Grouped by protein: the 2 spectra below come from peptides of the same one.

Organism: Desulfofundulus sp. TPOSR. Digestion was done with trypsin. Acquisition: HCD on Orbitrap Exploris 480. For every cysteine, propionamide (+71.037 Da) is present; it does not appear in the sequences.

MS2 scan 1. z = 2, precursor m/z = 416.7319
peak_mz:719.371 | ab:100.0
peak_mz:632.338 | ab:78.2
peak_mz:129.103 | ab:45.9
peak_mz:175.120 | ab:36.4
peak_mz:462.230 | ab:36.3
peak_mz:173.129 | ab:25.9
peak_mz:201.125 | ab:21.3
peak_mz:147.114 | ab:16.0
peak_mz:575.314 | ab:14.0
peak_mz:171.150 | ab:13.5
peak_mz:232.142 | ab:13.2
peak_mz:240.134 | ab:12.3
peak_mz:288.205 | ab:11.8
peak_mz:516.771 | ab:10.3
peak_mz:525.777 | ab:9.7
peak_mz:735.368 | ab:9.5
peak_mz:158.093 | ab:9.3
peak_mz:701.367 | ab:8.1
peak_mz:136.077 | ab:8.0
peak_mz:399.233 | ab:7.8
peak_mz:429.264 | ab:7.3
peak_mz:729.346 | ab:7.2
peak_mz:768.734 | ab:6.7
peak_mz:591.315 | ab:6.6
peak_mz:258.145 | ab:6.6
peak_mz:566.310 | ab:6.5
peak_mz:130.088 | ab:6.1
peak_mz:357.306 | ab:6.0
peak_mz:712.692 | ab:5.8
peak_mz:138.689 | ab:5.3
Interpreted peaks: y1-NH3 (158.09) | a2 (173.13) | y1 (175.12) | b2 (201.13) | y2 (232.14) | b3-H2O (240.13) | b3 (258.15) | y4 (462.23) | y5 (575.31) | y6 (632.34) | y7-H2O (701.37) | y7 (719.37)
Candidate sequences: {"LSGLTEGR": 0.99}

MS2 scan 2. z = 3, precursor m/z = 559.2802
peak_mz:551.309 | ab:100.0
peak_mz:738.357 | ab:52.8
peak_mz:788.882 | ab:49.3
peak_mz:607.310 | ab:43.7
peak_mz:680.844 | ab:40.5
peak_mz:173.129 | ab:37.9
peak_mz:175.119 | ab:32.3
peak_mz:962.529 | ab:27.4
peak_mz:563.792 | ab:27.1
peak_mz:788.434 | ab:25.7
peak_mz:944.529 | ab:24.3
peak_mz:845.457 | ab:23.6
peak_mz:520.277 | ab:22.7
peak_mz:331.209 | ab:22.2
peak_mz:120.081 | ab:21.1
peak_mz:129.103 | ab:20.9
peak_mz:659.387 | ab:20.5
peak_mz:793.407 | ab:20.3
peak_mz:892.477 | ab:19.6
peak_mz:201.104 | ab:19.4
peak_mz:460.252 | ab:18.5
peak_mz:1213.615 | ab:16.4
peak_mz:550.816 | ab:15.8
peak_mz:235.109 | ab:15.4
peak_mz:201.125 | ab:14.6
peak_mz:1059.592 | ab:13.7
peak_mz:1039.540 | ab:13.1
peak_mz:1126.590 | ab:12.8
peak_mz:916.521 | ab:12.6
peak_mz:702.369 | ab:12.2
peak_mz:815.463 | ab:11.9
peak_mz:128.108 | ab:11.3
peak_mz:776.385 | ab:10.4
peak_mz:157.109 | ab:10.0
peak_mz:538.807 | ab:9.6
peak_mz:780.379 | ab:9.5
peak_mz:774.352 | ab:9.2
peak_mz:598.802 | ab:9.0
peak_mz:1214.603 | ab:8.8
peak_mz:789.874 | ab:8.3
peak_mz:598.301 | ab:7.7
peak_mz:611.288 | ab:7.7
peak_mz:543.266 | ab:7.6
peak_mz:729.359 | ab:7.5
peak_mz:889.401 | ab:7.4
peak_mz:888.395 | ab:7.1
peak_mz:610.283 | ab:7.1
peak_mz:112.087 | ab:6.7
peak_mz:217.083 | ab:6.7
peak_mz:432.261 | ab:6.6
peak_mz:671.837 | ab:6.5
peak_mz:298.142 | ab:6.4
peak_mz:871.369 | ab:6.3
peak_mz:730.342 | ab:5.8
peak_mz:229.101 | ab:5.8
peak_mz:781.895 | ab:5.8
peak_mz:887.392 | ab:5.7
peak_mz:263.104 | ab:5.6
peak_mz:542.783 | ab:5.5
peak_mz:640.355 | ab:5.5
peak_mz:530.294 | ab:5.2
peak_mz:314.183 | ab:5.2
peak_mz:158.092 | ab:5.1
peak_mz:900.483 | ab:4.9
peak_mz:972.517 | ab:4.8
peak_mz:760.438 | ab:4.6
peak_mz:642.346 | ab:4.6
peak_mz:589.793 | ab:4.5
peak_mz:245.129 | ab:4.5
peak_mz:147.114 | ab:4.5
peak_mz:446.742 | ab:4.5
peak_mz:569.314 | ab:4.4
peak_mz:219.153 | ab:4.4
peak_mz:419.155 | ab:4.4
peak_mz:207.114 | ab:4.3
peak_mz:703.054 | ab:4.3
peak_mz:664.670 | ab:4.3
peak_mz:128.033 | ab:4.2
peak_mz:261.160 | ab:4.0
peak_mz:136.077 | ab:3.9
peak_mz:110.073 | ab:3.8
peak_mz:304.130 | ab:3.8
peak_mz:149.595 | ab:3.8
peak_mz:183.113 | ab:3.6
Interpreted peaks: imm. H (110.07) | imm. R-NH3 (112.09) | imm. F (120.08) | y1-H2O (129.10) | y1 (147.11) | a2 (173.13) | b2-H2O (183.11) | b2 (201.13) | int(FS-CO) (207.11) | int(TD) (217.08) | int(FS) (235.11) | int(DF) (263.10) | b3-H2O (298.14) | y3 (432.26) | y7++ (446.74) | y8++ (520.28) | y4-H2O (551.31) | y9++ (563.79) | y4 (569.31) | y10-H2O++ (598.30) | y10-NH3++ (598.80) | y10++ (607.31) | y5 (640.36) | y11-H2O++ (671.84) | y11++ (680.84) | y12-H2O++ (729.36) | y12++ (738.36) | y6-NH3 (776.39) | y13-NH3++ (780.38) | y13++ (788.88) | y6 (793.41) | y7 (892.48) | y8 (1039.54) | y9 (1126.59) | y10 (1213.62)
Candidate sequences: {"VTDFSSFVH(+15.99)AHREK": 0.90}

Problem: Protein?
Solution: Iron-sulfur cluster-binding protein (SAMN02745219_00336, A0A1M6B7J8, Desulfofundulus thermosubterraneus).

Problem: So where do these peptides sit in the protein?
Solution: LSGLTEGR (439-446), VTDFSSFVHAHREK (580-593).

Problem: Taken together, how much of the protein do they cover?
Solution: Covered residues: 22/718 (3%).